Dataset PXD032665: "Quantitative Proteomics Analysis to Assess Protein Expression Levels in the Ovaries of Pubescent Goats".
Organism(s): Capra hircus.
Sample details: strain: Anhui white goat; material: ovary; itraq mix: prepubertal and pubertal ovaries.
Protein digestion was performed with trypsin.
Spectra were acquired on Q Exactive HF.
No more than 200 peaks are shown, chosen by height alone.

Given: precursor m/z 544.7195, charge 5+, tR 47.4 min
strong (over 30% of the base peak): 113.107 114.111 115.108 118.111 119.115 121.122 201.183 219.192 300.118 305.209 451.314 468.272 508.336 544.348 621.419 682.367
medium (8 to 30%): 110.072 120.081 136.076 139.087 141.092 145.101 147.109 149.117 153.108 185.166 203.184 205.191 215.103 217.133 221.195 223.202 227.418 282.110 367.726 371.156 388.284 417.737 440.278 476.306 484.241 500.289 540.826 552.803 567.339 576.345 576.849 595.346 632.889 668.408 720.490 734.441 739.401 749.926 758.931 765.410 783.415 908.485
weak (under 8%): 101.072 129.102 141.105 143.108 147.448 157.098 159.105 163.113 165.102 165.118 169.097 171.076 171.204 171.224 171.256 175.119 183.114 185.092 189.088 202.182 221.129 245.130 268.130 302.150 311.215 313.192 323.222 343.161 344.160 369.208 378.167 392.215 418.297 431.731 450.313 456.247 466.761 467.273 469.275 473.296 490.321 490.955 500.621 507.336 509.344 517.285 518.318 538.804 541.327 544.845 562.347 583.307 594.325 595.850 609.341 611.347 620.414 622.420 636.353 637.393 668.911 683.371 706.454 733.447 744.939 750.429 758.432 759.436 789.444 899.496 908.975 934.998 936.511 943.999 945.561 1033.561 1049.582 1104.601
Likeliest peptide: (+304.21)-YVDTPFGK(+304.21)PSDALVLGK(+304.21)
Reliability: 0.99
Modified residues: an iTRAQ 8-plex tag on the N-terminus, an iTRAQ 8-plex tag on K8 and an iTRAQ 8-plex tag on K17; Molecular formula: C105[13C]21H203N28[15N]3O34; Precursor mass error: -4.2 ppm; Matched intensity: 56%; Bonds covered: 11 of 16; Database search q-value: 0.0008; From protein: S-methyl-5'-thioadenosine phosphorylase (MTAP, A0A452EN12); Residues: 33-49; Taxon: Capra hircus; Precursor neutral mass: 2718.561 Da; Order taken from the database: P5-K8, P9-D11
Explained peaks:
* 508.336 = y2
* 468.272 = b1
* 118.111 = reporter ion
* 114.111 = reporter ion
* 113.107 = reporter ion
* 121.122 = reporter ion
* 119.115 = reporter ion
* 682.367 = b3
* 115.108 = reporter ion
* 621.419 = y3
* 300.118 = internal-PSD
* 451.314 = y1
* 305.209 = cleaved tag
* 371.156 = internal-PSDA
* 758.931 = b8++
* 567.339 = b2
* 783.415 = b4
* 136.076 = Y immonium
* 734.441 = internal-PFGK(+304.21)
* 749.926 = b8-H2O++
* 440.278 = a1
* 765.410 = b4-H2O
* 908.485 = b11++
* 720.490 = y4
* 484.241 = internal-PSDAL
* 637.393 = internal-FGK(+304.21)
* 683.371 = b3 13C
* 759.436 = b8++ 13C
* 509.344 = y2 13C
* 311.215 = y3++
* 943.999 = b12++
* 302.150 = internal-PFG
* 750.429 = b8-H2O++ 13C
* 622.420 = y3 13C
* 934.998 = b12-H2O++
* 469.275 = b1 13C
* 583.307 = internal-PSDALV